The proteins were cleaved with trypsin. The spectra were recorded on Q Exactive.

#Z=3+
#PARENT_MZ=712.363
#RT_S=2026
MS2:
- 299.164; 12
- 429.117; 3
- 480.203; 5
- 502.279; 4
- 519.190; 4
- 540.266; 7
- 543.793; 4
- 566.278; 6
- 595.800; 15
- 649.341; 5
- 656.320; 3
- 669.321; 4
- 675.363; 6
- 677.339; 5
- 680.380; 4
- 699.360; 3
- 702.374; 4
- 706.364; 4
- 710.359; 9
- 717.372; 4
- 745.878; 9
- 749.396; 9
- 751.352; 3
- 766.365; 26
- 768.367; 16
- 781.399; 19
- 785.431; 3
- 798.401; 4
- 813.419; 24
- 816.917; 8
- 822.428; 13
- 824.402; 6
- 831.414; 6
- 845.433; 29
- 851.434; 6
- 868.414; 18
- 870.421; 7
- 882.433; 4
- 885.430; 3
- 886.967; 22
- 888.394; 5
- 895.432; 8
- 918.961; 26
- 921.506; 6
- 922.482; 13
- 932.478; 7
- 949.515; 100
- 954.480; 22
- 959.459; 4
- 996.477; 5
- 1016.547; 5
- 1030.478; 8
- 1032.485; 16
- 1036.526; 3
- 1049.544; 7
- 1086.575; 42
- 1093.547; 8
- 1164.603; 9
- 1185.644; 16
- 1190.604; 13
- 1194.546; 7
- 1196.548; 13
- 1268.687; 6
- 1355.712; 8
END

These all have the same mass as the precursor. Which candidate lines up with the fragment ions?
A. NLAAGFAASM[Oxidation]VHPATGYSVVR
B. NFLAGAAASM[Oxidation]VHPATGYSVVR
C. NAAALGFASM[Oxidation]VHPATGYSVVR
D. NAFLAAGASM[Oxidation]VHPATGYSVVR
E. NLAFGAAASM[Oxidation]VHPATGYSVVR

NLAFGAAASM[Oxidation]VHPATGYSVVR, candidate E. Matched b and y ions stand at 10 for A, 10 for B, 7 for C, 8 for D and 12 for E.

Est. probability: 0.99
Matched peaks: 543.793 -> y10++ | 669.321 -> b14-NH3++ | 680.380 -> y6 | 706.364 -> p-H2O+++ | 710.359 -> y13++ | 745.878 -> y14++ | 749.396 -> y15-CH4SO++ | 781.399 -> y15++ | 816.917 -> y16++ | 845.433 -> y17++ | 886.967 -> y18-CH4SO++ | 918.961 -> y18++ | 922.482 -> y19-CH4SO++ | 949.515 -> y9 | 954.480 -> y19++ | 1032.485 -> b11-NH3 | 1086.575 -> y10 | 1185.644 -> y11 | 1268.687 -> y12-CH4SO | 1355.712 -> y13-CH4SO